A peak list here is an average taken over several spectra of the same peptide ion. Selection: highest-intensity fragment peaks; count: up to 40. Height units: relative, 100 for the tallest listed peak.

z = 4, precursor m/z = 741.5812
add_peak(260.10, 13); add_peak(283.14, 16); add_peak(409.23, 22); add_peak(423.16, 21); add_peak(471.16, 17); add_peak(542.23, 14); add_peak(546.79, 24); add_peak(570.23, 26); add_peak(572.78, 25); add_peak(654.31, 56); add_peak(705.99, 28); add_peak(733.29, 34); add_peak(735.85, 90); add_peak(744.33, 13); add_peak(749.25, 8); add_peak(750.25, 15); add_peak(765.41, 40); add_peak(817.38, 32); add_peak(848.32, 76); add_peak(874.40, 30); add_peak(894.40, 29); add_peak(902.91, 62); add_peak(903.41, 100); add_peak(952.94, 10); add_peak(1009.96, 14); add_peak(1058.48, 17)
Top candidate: VC(cam)YFYDPDVGNYYYGQGHPMKPHR (high)
Elemental formula: C136H183N35O37S2; Calculated monoisotopic mass: 2962.2956 Da; Share of listed intensity explained: 91%; Bond coverage: 14 of 23; Protein match: Probable histone deacetylase 19 (P56521); Location: 25-48; Residues the ladder does not order: V1-C2, D8-V9, G15-H18, P19-K21, P22-R24
Fragment annotation: 260.10 b2, 409.23 y3, 423.16 b3, 471.16 internal C(cam)YF, 542.23 a4, 570.23 b4, 572.78 y10^2, 654.31 y11^2, 705.99 y18^3, 733.29 b5, 735.85 y12^2, 744.33 y19^3, 765.41 y6, 817.38 y13^2, 848.32 b6, 874.40 y14^2, 894.40 y15-NH3^2, 902.91 y15^2, 903.41 y15^2 M+1, 1009.96 y17^2, 1058.48 y18^2

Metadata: The sample was taken from Zea mays. Note that fragmentation was by CID.